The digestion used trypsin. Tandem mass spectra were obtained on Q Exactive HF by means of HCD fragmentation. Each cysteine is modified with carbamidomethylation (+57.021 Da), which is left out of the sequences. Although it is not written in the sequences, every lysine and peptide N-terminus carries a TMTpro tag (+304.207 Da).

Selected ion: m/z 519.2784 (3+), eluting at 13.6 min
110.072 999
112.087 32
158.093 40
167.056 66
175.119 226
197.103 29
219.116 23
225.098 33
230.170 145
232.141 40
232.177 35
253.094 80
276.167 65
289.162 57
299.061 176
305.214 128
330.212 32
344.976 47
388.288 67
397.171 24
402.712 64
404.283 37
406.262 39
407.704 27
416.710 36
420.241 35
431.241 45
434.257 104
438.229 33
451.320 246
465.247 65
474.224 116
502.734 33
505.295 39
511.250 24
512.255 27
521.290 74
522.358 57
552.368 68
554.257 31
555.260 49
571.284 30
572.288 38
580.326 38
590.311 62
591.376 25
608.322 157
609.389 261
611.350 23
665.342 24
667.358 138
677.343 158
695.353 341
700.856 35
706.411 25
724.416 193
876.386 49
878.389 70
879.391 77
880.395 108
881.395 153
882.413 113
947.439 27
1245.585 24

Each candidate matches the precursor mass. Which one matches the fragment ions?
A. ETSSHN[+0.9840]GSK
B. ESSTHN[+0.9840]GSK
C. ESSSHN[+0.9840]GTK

The answer is C, ESSSHN[+0.9840]GTK. Matched b and y ions: 2 for A, 4 for B and 13 for C.

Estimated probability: 0.99
Marked peaks:
451.320 y1
552.368 y2
609.389 y3
724.416 y4
431.241 y5^2
434.257 b1
521.290 b2
608.322 b3
695.353 b4
416.710 b5^2
947.439 b6
474.224 b6^2
502.734 b7^2
591.376 y3-18
706.411 y4-18
590.311 b3-18
677.343 b4-18
407.704 b5-18^2
406.262 a1
580.326 a3
667.358 a4
197.103 int(SH-28)
225.098 int(SH)
253.094 int(HN[+0.9840])
110.072 H immonium
305.214 cleaved tag